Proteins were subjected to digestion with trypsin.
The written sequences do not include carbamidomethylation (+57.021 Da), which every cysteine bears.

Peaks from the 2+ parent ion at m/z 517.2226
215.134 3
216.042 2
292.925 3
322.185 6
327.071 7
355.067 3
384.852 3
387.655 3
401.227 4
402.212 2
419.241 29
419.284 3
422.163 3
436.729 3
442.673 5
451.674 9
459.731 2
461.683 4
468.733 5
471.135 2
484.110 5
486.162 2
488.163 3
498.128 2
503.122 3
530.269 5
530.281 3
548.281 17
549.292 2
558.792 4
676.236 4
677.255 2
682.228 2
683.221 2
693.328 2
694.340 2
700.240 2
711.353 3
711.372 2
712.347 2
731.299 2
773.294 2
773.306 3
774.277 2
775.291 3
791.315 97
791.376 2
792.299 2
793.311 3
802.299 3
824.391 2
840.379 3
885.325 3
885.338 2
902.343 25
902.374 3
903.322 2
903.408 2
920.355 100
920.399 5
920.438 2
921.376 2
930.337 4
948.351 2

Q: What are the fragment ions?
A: 322.185 [y2 +FR], 419.241 [y3 +P], 548.281 [y4 +E], 791.315 [y5 +Y[Phospho]], 920.355 [y6 +E], 486.162 [b3 +IEY[Phospho]], 401.227 [y3-18], 402.212 [y3-17], 530.269 [y4-18], 773.306 [y5-18], 774.277 [y5-17], 902.343 [y6-18], 903.322 [y6-17], 451.674 [y6-18(2+)], 216.042 [imm. Y(ph)]

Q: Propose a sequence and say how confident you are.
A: IEY[Phospho]EPFR
Assignment confidence: 99%